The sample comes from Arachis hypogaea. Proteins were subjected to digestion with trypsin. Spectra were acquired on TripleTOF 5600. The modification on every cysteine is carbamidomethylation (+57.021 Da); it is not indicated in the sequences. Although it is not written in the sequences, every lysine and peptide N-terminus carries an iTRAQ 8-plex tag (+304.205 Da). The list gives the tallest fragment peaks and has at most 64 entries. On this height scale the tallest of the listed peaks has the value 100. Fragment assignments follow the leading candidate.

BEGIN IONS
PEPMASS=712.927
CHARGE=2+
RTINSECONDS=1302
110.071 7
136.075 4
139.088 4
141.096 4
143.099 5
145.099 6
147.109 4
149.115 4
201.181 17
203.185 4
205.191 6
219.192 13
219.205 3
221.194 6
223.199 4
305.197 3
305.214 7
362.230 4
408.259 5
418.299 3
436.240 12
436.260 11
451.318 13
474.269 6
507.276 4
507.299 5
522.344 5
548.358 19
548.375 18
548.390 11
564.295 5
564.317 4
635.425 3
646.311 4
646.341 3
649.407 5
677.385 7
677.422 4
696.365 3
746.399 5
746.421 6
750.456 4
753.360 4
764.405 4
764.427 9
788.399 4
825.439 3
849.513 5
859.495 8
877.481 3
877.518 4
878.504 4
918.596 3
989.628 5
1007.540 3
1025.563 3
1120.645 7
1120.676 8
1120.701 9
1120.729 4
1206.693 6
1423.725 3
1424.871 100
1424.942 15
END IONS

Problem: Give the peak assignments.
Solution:
- y1 +K, 451.318
- y2 +P, 548.375
- y6, 918.596
- y7 +A, 989.628
- b1 +M, 436.260
- b2 +A, 507.299
- b3 +G, 564.317
- b4 +L, 677.385
- b5 +S, 764.427
- b6 +I, 877.518
- b5-H2O, 746.421
- b6-H2O, 859.495
- a1, 408.259
- a4, 649.407
- intact tag, 305.214

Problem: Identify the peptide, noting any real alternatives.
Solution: MAGLSIPK
Certainty: 99%
Alternatives: nothing close

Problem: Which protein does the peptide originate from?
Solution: Lysine--tRNA ligase (Ahy_A01g001534, A0A445ENV4), residues 460 to 467 (shared; other genes: 1).

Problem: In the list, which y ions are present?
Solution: y1, y2, y6 and y7.

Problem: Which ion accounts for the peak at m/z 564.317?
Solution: m/z 564.317 is due to b3, that is, the first 3 residues (MAG), charge 1+.